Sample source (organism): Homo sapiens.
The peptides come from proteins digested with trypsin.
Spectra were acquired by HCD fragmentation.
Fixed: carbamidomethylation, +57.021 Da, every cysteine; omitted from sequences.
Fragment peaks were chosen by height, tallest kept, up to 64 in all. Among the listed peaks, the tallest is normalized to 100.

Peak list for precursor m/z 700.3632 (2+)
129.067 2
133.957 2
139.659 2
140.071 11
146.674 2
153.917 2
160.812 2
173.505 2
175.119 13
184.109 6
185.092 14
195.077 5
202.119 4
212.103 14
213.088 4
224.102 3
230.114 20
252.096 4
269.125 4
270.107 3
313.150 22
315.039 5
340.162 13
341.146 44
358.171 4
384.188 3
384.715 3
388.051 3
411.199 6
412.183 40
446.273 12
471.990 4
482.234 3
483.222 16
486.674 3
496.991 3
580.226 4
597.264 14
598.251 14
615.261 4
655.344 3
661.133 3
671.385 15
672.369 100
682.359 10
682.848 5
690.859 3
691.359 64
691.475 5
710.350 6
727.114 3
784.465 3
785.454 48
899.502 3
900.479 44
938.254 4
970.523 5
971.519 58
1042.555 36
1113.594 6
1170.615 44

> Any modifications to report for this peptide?
Yes. To be listed: deamidation on Q10.

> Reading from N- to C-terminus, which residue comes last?
R, that is, arginine.

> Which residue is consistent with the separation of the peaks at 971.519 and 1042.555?
A gap of 71.036 fits alanine (A), residue mass 71.037.

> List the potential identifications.
- QTGAAADIPQ[+0.9840]TAVR | confident, 99%

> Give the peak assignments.
internal-GA	129.07
y1	175.12
a2	202.12
b2-H2O	212.10
b2-NH3	213.09
b2	230.11
b3-H2O	269.13
b3-NH3	270.11
b4-H2O	340.16
b4-NH3	341.15
b4	358.17
y7-NH3^2+	384.72
b5-H2O	411.20
b5-NH3	412.18
y4	446.27
b6-H2O	482.23
b6-NH3	483.22
b7-H2O	597.26
b7-NH3	598.25
y6-NH3	655.34
y6	672.37
prec-H2O^2+	691.36
b8-H2O	710.35
y7	785.45
y8	900.48
y9	971.52
y10	1042.56
y11	1113.59
y12	1170.62

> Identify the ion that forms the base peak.
At m/z 672.369 the ion is y6, which denotes the last 6 residues (PQTAVR), charge 1+.

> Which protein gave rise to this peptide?
Protein FAM90A1 (FAM90A1, Q86YD7), residues 203 to 216.